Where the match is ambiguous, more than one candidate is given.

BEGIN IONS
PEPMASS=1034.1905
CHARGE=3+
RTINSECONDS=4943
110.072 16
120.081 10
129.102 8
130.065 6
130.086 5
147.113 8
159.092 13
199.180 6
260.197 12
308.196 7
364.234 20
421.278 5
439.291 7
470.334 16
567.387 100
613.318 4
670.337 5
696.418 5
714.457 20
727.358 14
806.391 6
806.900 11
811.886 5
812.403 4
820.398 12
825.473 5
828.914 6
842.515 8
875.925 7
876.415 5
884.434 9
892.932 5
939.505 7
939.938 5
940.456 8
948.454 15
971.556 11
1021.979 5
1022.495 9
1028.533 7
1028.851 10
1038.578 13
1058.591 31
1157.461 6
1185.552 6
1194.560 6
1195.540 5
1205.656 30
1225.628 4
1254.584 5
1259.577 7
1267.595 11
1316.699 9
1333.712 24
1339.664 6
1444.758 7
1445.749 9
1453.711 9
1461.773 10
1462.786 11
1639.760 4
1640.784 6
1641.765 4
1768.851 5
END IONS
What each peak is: y1+ 147.113, y2+ 260.197, y4+ 470.334, y5+ 567.387, y6+ 714.457, y7+ 842.515, y8+ 971.556, y9+ 1058.591, y10+ 1205.656, y11+ 1333.712, y12+ 1461.773, b3+ 364.234, b6+ 696.418, b8+ 939.505, b9+ 1038.578, b12+ 1339.664, b12++ 670.337, b13+ 1453.711, b13++ 727.358, b14++ 820.398, b15++ 884.434, b16++ 948.454, b21++ 1267.595, y1-H2O+ 129.102, y1-NH3+ 130.086, y11-NH3+ 1316.699, y12-NH3+ 1444.758, y20-NH3++ 1194.560, b14-NH3++ 811.886, b16-NH3++ 939.938, b20-NH3++ 1185.552, a2+ 199.180, int PPL 308.196, int PPLL 421.278, immonium H 110.072, immonium F 120.081, immonium W 159.092, y12-NH3+ isotope 1445.749, y12+ isotope 1462.786
Likeliest peptide: ILHGFKDQVGEDNWQQFSEQFPPLLK
Reliability: very strong
Formula: C144H210N36O41
Monoisotopic mass: 3099.5454 Da
Precursor error: +1.4 ppm
Intensity explained: 77%
Cleavages seen: 17 of 25
Protein match: Transportin-2 (TNPO2, O14787)
Residues: 863-888
Organism: Homo sapiens
Measured neutral mass: 3099.550 Da

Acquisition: The specimen is from Homo sapiens. Experimental condition: extract: whole proteome; method: triplex SILAC (light/medium/heavy), basic reversed-phase fractionation, Q Exactive; silac mix: light DMSO, medium lenalidomide 1 uM, heavy lenalidomide 10 uM; fraction: 03. Digest: trypsin. Fragmentation type: HCD.